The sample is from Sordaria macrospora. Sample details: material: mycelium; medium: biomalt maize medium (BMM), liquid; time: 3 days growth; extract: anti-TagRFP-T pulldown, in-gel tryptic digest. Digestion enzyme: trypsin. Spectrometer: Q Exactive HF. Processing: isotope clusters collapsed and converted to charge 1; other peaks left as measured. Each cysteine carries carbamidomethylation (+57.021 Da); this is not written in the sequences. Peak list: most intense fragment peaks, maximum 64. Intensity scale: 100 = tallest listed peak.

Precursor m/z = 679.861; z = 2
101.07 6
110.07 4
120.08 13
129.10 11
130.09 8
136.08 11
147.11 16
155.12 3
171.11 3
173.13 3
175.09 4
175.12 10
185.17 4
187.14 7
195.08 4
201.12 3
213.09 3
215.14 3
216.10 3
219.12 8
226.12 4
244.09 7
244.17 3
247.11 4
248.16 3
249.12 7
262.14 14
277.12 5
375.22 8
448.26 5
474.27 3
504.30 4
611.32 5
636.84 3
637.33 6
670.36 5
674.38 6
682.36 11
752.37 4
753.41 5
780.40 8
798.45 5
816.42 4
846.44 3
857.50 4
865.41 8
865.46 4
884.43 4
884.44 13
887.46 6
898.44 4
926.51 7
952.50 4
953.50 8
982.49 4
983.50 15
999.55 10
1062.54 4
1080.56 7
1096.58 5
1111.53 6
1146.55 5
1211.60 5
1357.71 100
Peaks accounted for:
175.12: y1 +R
682.36: y6
898.44: y8 +TD
1146.55: y10 +TF
185.17: a2
110.07: imm(H)
120.08: imm(F)
Rank 1: VITFTDLAGHER
Match confidence: fairly confident, 90%
PTMs: none
Chemical formula: C60H95N17O19
Calculated mass: 1357.6990 Da
Intensity explained: 11%
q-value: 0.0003
Observed mass: 1357.707 Da
Residues whose order the peaks leave open: V1-I2, T3-F4, T5-D6, L7-E11